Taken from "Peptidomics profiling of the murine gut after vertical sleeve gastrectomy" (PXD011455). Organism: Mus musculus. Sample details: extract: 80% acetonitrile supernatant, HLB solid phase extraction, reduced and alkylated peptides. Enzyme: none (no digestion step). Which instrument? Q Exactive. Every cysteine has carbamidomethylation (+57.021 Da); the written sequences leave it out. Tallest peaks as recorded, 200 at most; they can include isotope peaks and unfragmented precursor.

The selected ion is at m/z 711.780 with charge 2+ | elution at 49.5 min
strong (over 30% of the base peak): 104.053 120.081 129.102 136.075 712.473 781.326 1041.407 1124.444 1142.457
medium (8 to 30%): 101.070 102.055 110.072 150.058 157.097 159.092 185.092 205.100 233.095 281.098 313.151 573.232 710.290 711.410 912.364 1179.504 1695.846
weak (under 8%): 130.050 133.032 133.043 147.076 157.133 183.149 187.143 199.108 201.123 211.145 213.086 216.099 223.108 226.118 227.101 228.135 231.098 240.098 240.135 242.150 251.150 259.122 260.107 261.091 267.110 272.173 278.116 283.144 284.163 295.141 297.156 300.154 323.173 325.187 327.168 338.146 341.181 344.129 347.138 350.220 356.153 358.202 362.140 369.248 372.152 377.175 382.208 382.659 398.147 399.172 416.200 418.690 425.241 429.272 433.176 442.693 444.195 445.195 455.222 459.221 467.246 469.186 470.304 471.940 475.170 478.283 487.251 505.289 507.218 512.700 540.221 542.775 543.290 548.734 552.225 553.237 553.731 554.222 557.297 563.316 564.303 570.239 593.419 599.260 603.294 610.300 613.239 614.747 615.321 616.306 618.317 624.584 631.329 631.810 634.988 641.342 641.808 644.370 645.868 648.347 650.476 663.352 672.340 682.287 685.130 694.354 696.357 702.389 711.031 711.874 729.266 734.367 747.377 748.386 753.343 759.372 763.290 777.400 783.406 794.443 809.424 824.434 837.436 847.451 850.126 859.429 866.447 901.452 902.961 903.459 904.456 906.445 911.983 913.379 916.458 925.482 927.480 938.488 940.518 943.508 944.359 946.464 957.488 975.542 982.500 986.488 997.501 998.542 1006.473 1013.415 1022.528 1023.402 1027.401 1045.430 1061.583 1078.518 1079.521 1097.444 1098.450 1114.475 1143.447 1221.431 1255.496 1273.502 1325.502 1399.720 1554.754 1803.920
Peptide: PSQMEHAMETMM
Certainty: 99%
Next best: n/a
PTMs: none
Chemical formula: C56H91N15O20S4
Calculated monoisotopic mass: 1421.5448 Da
Matched intensity: 47%
Backbone bonds with an ion: 10 of 11
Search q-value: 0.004
Taxon: Mus musculus
Observed mass: 1421.545 Da
Stretches of unproven order: H6-A7
Marked peaks: 1124.444 -> b10-H2O; 1142.457 -> b10; 1041.407 -> b9; 781.326 -> b7; 104.053 -> Imm-M; 150.058 -> y1; 110.072 -> Imm-H; 912.364 -> b8; 281.098 -> y2; 185.092 -> b2; 205.100 -> internal-TM-CO; 233.095 -> internal-TM; 157.097 -> a2; 102.055 -> Imm-E; 101.070 -> Imm-Q; 573.232 -> b5; 313.151 -> b3; 295.141 -> b3-H2O; 469.186 -> internal-MEHA; 213.086 -> internal-ET-H2O; 444.195 -> b4; 216.099 -> internal-SQ; 362.140 -> internal-MET; 344.129 -> internal-MET-H2O; 1273.502 -> b11; 231.098 -> internal-ET; 1325.502 -> y11; 1255.496 -> b11-H2O; 433.176 -> internal-AMET; 1023.402 -> b9-H2O; 1013.415 -> a9; 260.107 -> internal-QM; 338.146 -> internal-EHA; 267.110 -> internal-EH; 261.091 -> internal-ME; 1221.431 -> y10-NH3; 347.138 -> b6-NH3^2; 398.147 -> internal-MEH; 382.659 -> b7-NH3^2; 512.700 -> b9-NH3^2; 445.195 -> b4 isotope